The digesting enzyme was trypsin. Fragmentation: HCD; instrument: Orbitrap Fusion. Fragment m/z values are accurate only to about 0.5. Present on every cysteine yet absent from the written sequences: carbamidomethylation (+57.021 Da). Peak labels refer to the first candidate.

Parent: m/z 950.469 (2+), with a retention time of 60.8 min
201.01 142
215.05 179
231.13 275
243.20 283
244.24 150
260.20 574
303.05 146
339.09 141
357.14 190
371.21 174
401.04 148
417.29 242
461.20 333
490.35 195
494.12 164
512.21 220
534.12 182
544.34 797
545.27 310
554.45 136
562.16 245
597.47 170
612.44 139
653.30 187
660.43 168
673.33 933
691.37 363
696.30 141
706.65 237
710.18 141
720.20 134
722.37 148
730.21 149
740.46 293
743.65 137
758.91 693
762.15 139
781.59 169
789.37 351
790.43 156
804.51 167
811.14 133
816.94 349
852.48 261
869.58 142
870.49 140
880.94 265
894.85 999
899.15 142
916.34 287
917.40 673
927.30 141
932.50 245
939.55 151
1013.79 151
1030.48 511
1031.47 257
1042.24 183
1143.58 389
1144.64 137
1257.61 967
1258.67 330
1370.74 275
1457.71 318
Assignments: 215.05 a2 or y2-NH3; 243.20 b2; 303.05 y3; 417.29 y4; 512.21 b5-H2O; 660.43 y6; 740.46 b7-NH3; 789.37 y7; 790.43 y7 iso1; 852.48 b8-H2O; 870.49 b8; 917.40 y8; 1030.48 y9; 1031.47 y9 iso1; 1143.58 y10; 1144.64 y10 iso1; 1257.61 y11; 1258.67 y11 iso1; 1370.74 y12; 1457.71 y13
Ranking: {"ELEASLNLLQEDQNAGR": "near certain"}
Chemical formula: C78H130N24O31
Calculated monoisotopic mass: 1898.9334 Da
Share of listed intensity explained: 36%
Bond coverage: 11 of 16
Neutral mass: 1898.923 Da
Order taken from the database: E1-L2, E3-A4, D12-Q13, A15-R17